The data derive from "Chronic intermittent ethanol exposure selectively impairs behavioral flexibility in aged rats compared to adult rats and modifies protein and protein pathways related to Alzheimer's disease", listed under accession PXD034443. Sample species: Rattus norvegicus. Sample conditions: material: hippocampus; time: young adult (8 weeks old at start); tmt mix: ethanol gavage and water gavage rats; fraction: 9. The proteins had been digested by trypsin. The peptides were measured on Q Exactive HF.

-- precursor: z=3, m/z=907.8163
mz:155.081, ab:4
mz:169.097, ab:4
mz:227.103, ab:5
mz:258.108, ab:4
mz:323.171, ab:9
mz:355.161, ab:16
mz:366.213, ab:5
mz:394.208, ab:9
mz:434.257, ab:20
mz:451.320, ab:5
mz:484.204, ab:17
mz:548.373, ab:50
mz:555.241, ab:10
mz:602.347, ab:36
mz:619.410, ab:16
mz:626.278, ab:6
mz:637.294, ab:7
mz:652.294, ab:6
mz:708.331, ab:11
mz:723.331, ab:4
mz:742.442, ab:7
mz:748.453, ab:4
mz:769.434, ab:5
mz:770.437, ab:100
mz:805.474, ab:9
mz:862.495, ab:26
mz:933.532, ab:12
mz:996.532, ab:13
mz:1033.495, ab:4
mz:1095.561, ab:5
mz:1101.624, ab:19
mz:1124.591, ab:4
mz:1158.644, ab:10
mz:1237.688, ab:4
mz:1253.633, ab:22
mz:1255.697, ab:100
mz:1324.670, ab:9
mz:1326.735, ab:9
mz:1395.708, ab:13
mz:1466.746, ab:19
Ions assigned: y1 +K(tmtpro) 451.320; y2 +P 548.373; y3 +A 619.410; y4 +E 748.453; y5 +G 805.474; y6 +G 862.495; y7 +A 933.532; y9 +PA 1101.624; y10 +G 1158.644; y11 +P 1255.697; y12 +A 1326.735; b1 +(tmtpro)-E 434.257; b3 +PA 602.347; b5 +PA 770.437; b7 +PE 996.532; b8 +Q 1124.591; b9 +E 1253.633; b10 +A 1324.670; b11 +A 1395.708; b12 +A 1466.746; y4-NH3^2+ 366.213; y11-H2O 1237.688; a5 742.442; int. PG 155.081; int. PA 169.097; int. PE 227.103; int. EQ 258.108; int. APGP 323.171; int. PEQ 355.161; int. PGPAA 394.208; int. PEQE 484.204; int. PEQEA 555.241; int. PEQEAA 626.278; int. PAPEQE 652.294
First choice: (tmtpro)-EPAPAPEQEAAAPGPAAGGEAPK(tmtpro) (prob. 99%)
Calculated monoisotopic mass: 2720.4267 Da | Precursor error: +0.2 ppm | Matched intensity: 94% | Bond coverage: 18 of 22 | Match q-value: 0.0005 | Source protein: Brain acid soluble protein 1 (Basp1, Q05175) | Organism: Rattus norvegicus | Termini: one end was not made by the enzyme